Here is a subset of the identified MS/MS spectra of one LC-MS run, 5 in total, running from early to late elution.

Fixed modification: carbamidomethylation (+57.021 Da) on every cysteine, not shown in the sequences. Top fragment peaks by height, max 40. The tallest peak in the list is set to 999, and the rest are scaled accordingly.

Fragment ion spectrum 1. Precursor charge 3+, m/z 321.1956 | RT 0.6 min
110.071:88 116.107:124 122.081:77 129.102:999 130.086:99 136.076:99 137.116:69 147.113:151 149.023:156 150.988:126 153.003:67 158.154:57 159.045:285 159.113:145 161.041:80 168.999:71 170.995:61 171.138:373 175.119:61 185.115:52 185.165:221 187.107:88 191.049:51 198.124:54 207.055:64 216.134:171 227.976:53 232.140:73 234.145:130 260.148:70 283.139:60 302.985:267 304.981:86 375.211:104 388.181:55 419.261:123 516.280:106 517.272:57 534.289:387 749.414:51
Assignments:
| m/z | ion |
|---|---|
| 147.113 | y(1) |
| 234.145 | y(2) |
| 419.261 | y(4) |
| 534.289 | y(5) |
| 749.414 | y(7) |
| 375.211 | y(7)^2 |
| 129.102 | y(1)-18 |
| 130.086 | y(1)-17 |
| 216.134 | y(2)-18 |
| 516.280 | y(5)-18 |
| 185.165 | a(2) |
| 388.181 | internal SKDG |
Possible sequences: {"LVSKDGKSK": "99%"}
Monoisotopic mass: 960.5604 Da; Intensity explained: 47%; Species: Homo sapiens

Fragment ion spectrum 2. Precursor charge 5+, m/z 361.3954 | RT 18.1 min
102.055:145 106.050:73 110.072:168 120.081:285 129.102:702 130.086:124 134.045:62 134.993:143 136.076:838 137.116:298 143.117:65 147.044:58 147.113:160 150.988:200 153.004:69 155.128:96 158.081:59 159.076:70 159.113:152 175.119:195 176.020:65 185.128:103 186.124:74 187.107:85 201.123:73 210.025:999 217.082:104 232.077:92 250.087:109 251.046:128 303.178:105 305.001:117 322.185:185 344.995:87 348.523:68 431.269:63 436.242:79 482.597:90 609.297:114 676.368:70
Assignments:
| m/z | ion |
|---|---|
| 175.119 | y(1) |
| 303.178 | y(2) |
| 431.269 | y(3) |
| 676.368 | y(6) |
| 482.597 | y(13)^3 |
| 201.123 | a(2) |
| 102.055 | immonium E |
Possible sequences: {"LDELRDEGKASSAKQR": "90%"}
Monoisotopic mass: 1801.9282 Da; Intensity explained: 11%; Species: Homo sapiens

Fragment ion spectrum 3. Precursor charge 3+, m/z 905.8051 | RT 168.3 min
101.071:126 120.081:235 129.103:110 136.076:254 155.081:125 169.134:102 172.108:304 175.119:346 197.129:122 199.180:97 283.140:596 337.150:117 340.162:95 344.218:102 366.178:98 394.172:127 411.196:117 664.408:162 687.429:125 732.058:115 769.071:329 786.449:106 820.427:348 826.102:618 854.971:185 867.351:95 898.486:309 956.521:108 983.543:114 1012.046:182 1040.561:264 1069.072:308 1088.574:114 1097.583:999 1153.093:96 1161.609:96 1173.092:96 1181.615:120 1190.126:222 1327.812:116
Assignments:
| m/z | ion |
|---|---|
| 175.119 | y(1) |
| 687.429 | y(6) |
| 344.218 | y(6)^2 |
| 1327.812 | y(12) |
| 664.408 | y(12)^2 |
| 786.449 | y(14)^2 |
| 854.971 | y(15)^2 |
| 898.486 | y(16)^2 |
| 983.543 | y(18)^2 |
| 1012.046 | y(19)^2 |
| 1040.561 | y(20)^2 |
| 1069.072 | y(21)^2 |
| 1097.583 | y(22)^2 |
| 1161.609 | y(23)^2 |
| 1190.126 | y(24)^2 |
| 826.102 | y(25)^3 |
| 337.150 | b(4) |
| 394.172 | b(5) |
| 1088.574 | y(22)-18^2 |
| 1153.093 | y(23)-17^2 |
| 1181.615 | y(24)-17^2 |
| 366.178 | a(5) |
| 155.081 | internal PG |
| 283.140 | internal PGQ |
| 340.162 | internal PGQG |
| 101.071 | immonium Q |
Possible sequences: {"(pyro)-QGAPGQGGGGGLSHEDTLALLEGLVSRR": "90%"}
Monoisotopic mass: 2714.3736 Da; Intensity explained: 71%; Species: Homo sapiens

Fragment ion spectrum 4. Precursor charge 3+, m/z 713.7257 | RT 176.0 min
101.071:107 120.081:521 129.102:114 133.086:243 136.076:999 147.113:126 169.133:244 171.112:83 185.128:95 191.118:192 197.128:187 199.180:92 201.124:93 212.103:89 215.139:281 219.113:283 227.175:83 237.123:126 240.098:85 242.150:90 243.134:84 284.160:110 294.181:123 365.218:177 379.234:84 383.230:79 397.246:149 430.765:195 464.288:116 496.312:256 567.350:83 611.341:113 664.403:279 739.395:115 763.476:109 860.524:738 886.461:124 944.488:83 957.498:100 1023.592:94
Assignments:
| m/z | ion |
|---|---|
| 147.113 | y(1) |
| 294.181 | y(2) |
| 365.218 | y(3) |
| 464.288 | y(4) |
| 664.403 | y(6) |
| 763.476 | y(7) |
| 860.524 | y(8) |
| 430.765 | y(8)^2 |
| 1023.592 | y(9) |
| 219.113 | b(2) |
| 944.488 | b(9) |
| 129.102 | y(1)-18 |
| 191.118 | a(2) |
| 169.133 | internal PV-28 |
| 171.112 | internal GL |
| 185.128 | internal AL |
| 197.128 | internal PV |
| 201.124 | internal SL |
| 215.139 | internal LE-28 |
| 242.150 | internal LQ |
| 243.134 | internal LE |
| 284.160 | internal PVS |
| 397.246 | internal PVSL |
| 496.312 | internal PVSLV |
| 567.350 | internal PVSLVA |
| 101.071 | immonium Q |
| 120.081 | immonium F |
| 136.076 | immonium Y |
Possible sequences: {"FALQGLEQGATYPVSLVAFK": "99%"}
Monoisotopic mass: 2138.1412 Da; Intensity explained: 82%; Species: Homo sapiens

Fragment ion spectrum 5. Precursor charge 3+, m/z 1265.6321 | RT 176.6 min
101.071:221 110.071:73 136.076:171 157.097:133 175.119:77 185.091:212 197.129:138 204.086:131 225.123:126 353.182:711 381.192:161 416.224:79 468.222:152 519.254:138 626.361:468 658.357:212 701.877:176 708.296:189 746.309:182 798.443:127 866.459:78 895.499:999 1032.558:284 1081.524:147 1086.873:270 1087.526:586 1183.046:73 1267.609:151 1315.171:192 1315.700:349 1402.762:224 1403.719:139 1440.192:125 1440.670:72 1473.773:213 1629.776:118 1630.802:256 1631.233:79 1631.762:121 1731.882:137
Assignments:
| m/z | ion |
|---|---|
| 175.119 | y(1) |
| 416.224 | y(4) |
| 626.361 | y(6) |
| 798.443 | y(8) |
| 895.499 | y(9) |
| 1032.558 | y(10) |
| 1315.700 | y(13) |
| 658.357 | y(13)^2 |
| 1402.762 | y(14) |
| 701.877 | y(14)^2 |
| 1473.773 | y(15) |
| 1629.776 | y(30)^2 |
| 225.123 | b(2) |
| 353.182 | b(3) |
| 519.254 | b(5)-18 |
| 197.129 | a(2) |
| 157.097 | internal PS-28 |
| 185.091 | internal PS |
| 381.192 | internal PPW |
| 468.222 | internal SPPW |
| 746.309 | internal PPWSYD |
| 101.071 | immonium Q |
| 110.071 | immonium H |
| 136.076 | immonium Y |
Possible sequences: {"(pyro)-QIQPSPPWSYDQSYQYLGSIASPSVHPATPISPGR": "90%"}
Monoisotopic mass: 3793.8376 Da; Intensity explained: 68%; Species: Homo sapiens

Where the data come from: Taxonomy: Homo sapiens. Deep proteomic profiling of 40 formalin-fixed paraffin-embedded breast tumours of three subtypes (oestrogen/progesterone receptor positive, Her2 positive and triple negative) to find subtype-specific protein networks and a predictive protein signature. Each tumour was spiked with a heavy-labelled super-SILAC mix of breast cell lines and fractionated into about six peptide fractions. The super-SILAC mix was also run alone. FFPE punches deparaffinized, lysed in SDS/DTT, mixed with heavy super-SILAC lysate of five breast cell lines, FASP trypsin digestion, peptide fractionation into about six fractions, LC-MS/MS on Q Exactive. The sample: material: breast tumour tissue (FFPE) spiked with super-SILAC mix. Digestion enzyme: trypsin. Fragmentation was carried out by HCD.